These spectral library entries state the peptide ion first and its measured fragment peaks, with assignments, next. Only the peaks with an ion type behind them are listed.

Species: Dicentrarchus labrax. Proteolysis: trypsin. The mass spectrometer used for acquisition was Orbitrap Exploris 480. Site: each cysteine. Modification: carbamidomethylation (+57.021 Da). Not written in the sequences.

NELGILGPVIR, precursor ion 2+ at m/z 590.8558
175.119 18 y1
216.098 35 a2
226.082 19 b2-H2O
244.093 74 b2
340.152 7 b3-NH3
357.176 26 b3
397.167 8 b4-NH3
414.197 20 b4
484.327 10 y4
541.346 60 y5
654.430 71 y6
767.514 18 y7
824.536 100 y8
937.622 45 y9
Match confidence: very high

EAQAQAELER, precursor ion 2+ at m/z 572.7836
172.108 5 int AQ-CO
173.092 24 a2
175.119 28 y1
183.076 35 b2-H2O
200.103 32 int AQ
201.086 11 b2
304.161 13 y2
311.135 92 b3-H2O
329.145 18 b3
364.193 5 y6-H2O++
382.170 22 b4-H2O
417.246 24 y3
463.738 28 y8-H2O++
510.227 4 b5-H2O
528.279 5 y4-H2O
546.288 34 y4
581.270 4 b6-H2O
617.325 87 y5
727.369 8 y6-H2O
728.358 22 y6-NH3
745.383 65 y6
799.390 4 y7-NH3
816.421 100 y7
927.452 10 y8-NH3
944.481 22 y8
Match confidence: very high

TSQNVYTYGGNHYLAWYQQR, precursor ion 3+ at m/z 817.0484
136.076 53 imm(Y)
159.092 34 imm(W)
161.092 32 a2
175.119 44 y1
243.108 21 int QN
594.302 33 y4
746.858 36 y12++
780.384 46 y5
828.390 44 y13++
878.915 58 y14++
960.445 100 y15++
964.502 55 y7
1009.977 24 y16++
1067.007 30 y17++
1127.569 49 y8
1378.661 21 y10
1492.714 26 y12
Match confidence: very high